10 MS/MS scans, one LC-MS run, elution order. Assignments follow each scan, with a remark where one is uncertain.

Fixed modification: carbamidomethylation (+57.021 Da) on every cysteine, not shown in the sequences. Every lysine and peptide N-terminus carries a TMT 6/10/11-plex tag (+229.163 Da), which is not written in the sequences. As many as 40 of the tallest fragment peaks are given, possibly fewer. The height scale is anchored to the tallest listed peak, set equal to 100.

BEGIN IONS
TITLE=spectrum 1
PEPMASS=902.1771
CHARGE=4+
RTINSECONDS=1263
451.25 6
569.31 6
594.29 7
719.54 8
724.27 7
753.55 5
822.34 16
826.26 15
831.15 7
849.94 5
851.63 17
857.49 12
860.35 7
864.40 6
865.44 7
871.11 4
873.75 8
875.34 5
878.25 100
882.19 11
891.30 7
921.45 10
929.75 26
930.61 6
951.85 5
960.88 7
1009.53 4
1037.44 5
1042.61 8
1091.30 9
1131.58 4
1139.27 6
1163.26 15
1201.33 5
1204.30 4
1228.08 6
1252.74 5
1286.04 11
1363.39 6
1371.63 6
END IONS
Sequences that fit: not identified
Neutral mass: 3604.679 Da

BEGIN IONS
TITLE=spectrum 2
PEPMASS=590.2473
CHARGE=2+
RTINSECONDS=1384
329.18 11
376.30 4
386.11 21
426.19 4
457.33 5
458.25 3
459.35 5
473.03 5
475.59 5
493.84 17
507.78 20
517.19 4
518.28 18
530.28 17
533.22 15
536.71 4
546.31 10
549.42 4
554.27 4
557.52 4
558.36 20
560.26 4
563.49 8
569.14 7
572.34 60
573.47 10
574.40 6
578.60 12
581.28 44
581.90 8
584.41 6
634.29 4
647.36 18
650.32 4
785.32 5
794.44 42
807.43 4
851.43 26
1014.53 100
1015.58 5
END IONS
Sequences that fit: not identified
Neutral mass: 1178.480 Da

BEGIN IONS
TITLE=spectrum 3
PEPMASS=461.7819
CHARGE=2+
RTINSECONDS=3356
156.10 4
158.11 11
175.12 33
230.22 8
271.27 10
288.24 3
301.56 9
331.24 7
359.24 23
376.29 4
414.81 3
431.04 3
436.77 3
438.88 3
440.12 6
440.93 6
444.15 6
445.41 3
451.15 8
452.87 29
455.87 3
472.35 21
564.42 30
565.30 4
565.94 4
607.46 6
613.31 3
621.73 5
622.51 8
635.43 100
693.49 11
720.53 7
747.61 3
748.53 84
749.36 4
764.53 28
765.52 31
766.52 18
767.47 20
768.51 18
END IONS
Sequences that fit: unassigned
Neutral mass: 921.549 Da

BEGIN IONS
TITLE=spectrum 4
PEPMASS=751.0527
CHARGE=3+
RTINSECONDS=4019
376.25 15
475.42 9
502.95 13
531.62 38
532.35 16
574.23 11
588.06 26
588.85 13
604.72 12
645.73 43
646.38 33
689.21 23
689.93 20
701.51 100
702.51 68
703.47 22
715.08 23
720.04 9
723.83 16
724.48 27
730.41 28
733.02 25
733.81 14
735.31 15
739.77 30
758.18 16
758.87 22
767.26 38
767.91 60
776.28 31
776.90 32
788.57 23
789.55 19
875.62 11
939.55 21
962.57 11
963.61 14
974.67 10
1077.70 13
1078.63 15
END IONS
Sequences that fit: unidentified
Neutral mass: 2250.136 Da

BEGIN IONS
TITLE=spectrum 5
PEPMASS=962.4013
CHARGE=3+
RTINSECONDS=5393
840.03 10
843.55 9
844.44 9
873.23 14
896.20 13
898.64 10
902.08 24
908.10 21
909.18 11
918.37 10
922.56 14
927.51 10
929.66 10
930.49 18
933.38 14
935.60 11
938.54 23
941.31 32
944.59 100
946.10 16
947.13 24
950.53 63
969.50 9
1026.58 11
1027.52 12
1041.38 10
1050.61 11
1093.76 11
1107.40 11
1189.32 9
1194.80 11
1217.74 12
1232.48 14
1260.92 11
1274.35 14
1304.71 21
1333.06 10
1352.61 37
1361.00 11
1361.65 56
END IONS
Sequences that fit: not identified
Neutral mass: 2884.182 Da

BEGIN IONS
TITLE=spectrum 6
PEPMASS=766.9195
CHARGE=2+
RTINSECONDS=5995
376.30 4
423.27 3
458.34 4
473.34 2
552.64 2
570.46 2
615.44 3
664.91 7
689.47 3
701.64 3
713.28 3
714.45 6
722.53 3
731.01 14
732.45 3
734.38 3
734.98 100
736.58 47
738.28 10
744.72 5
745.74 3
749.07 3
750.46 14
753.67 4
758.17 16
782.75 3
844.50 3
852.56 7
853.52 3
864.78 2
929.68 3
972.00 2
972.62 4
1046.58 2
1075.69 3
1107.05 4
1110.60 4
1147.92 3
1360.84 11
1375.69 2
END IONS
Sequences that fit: none found
Neutral mass: 1531.824 Da

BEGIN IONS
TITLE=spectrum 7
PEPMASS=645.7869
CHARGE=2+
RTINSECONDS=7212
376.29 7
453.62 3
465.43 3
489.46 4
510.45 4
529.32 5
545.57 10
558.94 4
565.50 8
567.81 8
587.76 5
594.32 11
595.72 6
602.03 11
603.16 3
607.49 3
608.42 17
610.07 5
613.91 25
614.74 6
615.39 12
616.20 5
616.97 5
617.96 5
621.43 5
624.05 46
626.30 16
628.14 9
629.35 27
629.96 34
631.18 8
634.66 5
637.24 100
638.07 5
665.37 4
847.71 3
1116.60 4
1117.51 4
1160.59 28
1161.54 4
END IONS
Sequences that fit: unknown
Neutral mass: 1289.559 Da

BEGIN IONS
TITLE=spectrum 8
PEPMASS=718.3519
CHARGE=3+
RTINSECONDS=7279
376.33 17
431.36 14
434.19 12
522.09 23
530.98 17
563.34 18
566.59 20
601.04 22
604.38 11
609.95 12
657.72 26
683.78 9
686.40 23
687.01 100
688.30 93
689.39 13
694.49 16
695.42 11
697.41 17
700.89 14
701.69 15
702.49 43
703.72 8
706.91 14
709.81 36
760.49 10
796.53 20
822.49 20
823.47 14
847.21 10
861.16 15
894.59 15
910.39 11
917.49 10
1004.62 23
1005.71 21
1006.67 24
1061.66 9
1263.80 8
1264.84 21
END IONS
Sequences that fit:
1. TEQEETIASLQMEVCR | highly likely, 85%
Intensity explained: 20%; Cleavages seen: 7 of 15; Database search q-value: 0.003; Neutral mass: 2152.034 Da
Peak labels: {"657.72": "b10-H2O++", "601.04": "b9-H2O++", "822.49": "y6+", "566.59": "b8++", "563.34": "y4+", "694.49": "y5+", "434.19": "y3+", "609.95": "b9++", "910.39": "b14++", "917.49": "y7-H2O+"}

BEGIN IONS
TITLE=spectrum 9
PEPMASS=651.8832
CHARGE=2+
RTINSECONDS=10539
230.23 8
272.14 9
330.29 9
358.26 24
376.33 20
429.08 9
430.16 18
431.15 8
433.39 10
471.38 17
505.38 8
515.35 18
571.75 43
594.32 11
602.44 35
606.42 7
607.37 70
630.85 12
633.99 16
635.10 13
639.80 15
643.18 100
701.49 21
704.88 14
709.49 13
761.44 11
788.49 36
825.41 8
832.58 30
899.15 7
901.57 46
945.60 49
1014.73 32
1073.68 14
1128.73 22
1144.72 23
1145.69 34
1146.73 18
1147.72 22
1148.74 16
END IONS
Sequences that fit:
1. QLMWLLNR | almost certain, 99%
Intensity explained: 50%; Cleavages seen: 7 of 7; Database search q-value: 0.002; Neutral mass: 1301.752 Da
Peak labels: {"643.18": "parent-H2O++", "945.60": "y7+", "901.57": "b5+", "788.49": "b4+", "602.44": "b3+", "1014.73": "b6+", "832.58": "y6+", "358.26": "b1+", "1128.73": "b7+", "701.49": "y5+", "515.35": "y4+", "471.38": "b2+", "330.29": "a1+", "272.14": "y2-NH3+"}

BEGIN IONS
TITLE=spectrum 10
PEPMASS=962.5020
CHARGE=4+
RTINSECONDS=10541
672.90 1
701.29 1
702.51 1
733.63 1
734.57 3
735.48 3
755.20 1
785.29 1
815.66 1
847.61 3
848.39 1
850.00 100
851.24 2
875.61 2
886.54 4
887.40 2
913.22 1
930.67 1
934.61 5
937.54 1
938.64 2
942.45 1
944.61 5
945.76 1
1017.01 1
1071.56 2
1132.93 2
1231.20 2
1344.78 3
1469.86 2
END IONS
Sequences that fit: unknown
Neutral mass: 3845.979 Da

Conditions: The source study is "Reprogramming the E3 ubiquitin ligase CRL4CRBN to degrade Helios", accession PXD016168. organism=Homo sapiens. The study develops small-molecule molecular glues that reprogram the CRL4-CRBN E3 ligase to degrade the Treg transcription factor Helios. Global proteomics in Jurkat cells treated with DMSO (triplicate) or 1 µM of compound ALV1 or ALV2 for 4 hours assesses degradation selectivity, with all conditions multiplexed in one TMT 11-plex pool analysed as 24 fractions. Sample conditions: run type: fraction series; strain: Jurkat; material: cells; health: T-cell acute lymphoblastic leukemia cell line; time: 4 hours; tmt channels: vehicle (DMSO) x3, ALV1 1 µM, ALV2 1 µM; fraction: 20. Protease used: trypsin. Fragmentation: CID; instrument: Orbitrap Fusion Lumos. Expect fragment mass errors of up to 0.5 m/z.